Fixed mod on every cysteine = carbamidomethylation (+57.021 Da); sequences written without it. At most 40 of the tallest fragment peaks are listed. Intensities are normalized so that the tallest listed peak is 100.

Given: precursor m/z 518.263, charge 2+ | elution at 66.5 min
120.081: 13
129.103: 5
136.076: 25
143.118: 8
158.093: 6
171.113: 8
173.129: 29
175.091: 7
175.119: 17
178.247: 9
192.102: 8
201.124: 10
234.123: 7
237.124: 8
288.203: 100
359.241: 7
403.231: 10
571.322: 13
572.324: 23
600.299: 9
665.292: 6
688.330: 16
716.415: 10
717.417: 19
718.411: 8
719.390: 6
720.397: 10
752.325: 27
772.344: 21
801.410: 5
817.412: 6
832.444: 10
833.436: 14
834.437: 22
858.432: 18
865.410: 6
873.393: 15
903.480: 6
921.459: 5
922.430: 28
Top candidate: IGLSM[Oxidation]DDLR
Conf.: very high, 99%
Mods: oxidation on M5
Formula: C42H74N12O16S
Calculated monoisotopic mass: 1034.5066 Da
Intensity explained: 44%
Bonds covered: 7 of 8
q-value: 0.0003
Source protein: D-xylose-binding periplasmic protein (Moth_2022, Q2RGX1)
Protein's organism: Moorella thermoacetica
Precursor neutral mass: 1034.511 Da
Order not shown by the fragments: M5-D6
Fragment ions:
120.081: 13 "?"
129.103: 5 "?"
136.076: 25 "?"
143.118: 8 "a2"
158.093: 6 "y1-NH3"
171.113: 8 "b2"
173.129: 29 "?"
175.091: 7 "?"
175.119: 17 "y1"
178.247: 9 "?"
192.102: 8 "?"
201.124: 10 "?"
234.123: 7 "?"
237.124: 8 "?"
288.203: 100 "y2"
359.241: 7 "?"
403.231: 10 "y3"
571.322: 13 "?"
572.324: 23 "?"
600.299: 9 "?"
665.292: 6 "y5"
688.330: 16 "y6-CH4SO"
716.415: 10 "?"
717.417: 19 "?"
718.411: 8 "?"
719.390: 6 "?"
720.397: 10 "?"
752.325: 27 "y6"
772.344: 21 "?"
801.410: 5 "y7-CH4SO"
817.412: 6 "?"
832.444: 10 "?"
833.436: 14 "?"
834.437: 22 "?"
858.432: 18 "y8-CH4SO"
865.410: 6 "y7"
873.393: 15 "?"
903.480: 6 "?"
921.459: 5 "?"
922.430: 28 "y8"

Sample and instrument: Sample species: Moorella thermoacetica ATCC 39073. Sample details: strain: ATCC 39073. The proteins had been digested by trypsin. How were the spectra acquired? On Orbitrap Fusion Lumos, using HCD.